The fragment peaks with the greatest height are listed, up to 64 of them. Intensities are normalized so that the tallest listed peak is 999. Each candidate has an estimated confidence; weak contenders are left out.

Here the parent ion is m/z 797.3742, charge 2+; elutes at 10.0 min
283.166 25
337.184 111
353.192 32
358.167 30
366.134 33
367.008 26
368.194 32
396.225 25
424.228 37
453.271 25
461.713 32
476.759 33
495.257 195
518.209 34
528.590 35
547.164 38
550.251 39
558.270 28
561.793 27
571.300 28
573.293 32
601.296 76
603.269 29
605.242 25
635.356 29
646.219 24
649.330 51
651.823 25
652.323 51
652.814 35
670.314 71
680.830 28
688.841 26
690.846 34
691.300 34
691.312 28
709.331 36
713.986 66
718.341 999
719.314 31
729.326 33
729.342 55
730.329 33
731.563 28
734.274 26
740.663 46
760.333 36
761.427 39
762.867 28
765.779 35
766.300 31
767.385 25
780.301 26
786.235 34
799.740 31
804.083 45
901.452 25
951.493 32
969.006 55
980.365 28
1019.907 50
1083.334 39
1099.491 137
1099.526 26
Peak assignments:
- 518.209: y(5)
- 605.242: y(6) +S
- 1099.491: y(11)
- 550.251: y(11) 2+
- 718.341: y(15) 2+
- 495.257: b(6)
- 649.330: b(8) +PG
- 709.331: y(15)-H2O 2+
Proposed sequence: ASPPAAPGPKDSPGETD
Match probability: 90%
Precursor mass error: +1.3 ppm; Intensity explained: 43%; Cleavages seen: 5 of 16; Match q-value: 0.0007; Protein match: Glutaminase kidney isoform, mitochondrial (Gls, D3Z7P3); Position in protein: 102-118; Observed mass: 1592.734 Da; Stretches of unproven order: A1-S2, P3-A6, P7-G8, P9-D11, P13-D17

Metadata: The sample was sourced from Mus musculus. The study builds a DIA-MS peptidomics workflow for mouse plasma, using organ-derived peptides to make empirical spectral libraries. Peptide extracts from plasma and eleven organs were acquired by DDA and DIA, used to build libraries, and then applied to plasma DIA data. Sample conditions: material: kidney; extract: endogenous peptide extract. These peptides were analyzed without prior protease digestion. The mass spectrometer was timsTOF HT.